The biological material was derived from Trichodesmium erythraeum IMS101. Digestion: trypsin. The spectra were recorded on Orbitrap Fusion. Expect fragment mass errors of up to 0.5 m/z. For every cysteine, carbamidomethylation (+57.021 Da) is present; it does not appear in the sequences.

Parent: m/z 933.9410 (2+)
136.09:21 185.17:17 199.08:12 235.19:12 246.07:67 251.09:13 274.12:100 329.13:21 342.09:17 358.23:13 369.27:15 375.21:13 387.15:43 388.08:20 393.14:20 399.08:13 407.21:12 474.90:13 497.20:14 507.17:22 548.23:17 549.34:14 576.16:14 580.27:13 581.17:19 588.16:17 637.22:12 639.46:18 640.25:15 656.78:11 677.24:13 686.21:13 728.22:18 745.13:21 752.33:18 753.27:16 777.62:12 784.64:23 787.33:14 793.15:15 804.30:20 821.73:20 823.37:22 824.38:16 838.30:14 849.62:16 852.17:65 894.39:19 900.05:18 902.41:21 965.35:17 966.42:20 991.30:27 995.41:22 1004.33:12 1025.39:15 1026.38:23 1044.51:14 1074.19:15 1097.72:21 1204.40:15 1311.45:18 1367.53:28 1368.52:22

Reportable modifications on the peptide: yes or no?
Negative.

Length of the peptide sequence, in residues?
Length: 17 residues.

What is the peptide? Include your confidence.
  CIIIGSEEAAANMCSLK: 0.99

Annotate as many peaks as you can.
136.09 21 unassigned
185.17 17 unassigned
199.08 12 unassigned
235.19 12 unassigned
246.07 67 a2
251.09 13 unassigned
274.12 100 b2
329.13 21 unassigned
342.09 17 unassigned
358.23 13 unassigned
369.27 15 b3-H2O
375.21 13 unassigned
387.15 43 b3
388.08 20 unassigned
393.14 20 unassigned
399.08 13 unassigned
407.21 12 unassigned
474.90 13 unassigned
497.20 14 unassigned
507.17 22 y4
548.23 17 unassigned
549.34 14 unassigned
576.16 14 unassigned
580.27 13 unassigned
581.17 19 unassigned
588.16 17 unassigned
637.22 12 unassigned
639.46 18 unassigned
640.25 15 unassigned
656.78 11 unassigned
677.24 13 unassigned
686.21 13 unassigned
728.22 18 unassigned
745.13 21 unassigned
752.33 18 y6
753.27 16 unassigned
777.62 12 unassigned
784.64 23 unassigned
787.33 14 unassigned
793.15 15 unassigned
804.30 20 unassigned
821.73 20 unassigned
823.37 22 y7
824.38 16 unassigned
838.30 14 unassigned
849.62 16 unassigned
852.17 65 unassigned
894.39 19 y8
900.05 18 unassigned
902.41 21 b8
965.35 17 y9
966.42 20 unassigned
991.30 27 unassigned
995.41 22 unassigned
1004.33 12 unassigned
1025.39 15 unassigned
1026.38 23 b10-H2O
1044.51 14 b10
1074.19 15 unassigned
1097.72 21 unassigned
1204.40 15 unassigned
1311.45 18 unassigned
1367.53 28 y13
1368.52 22 y13 M+1

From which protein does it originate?
Histidine--tRNA ligase (hisS, Q117Y8), residues 422 to 438.

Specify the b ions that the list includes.
b2, b3, b8 and b10.

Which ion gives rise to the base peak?
The ion at m/z 274.12 is b2, corresponding to the first 2 residues (CI), charge 1+.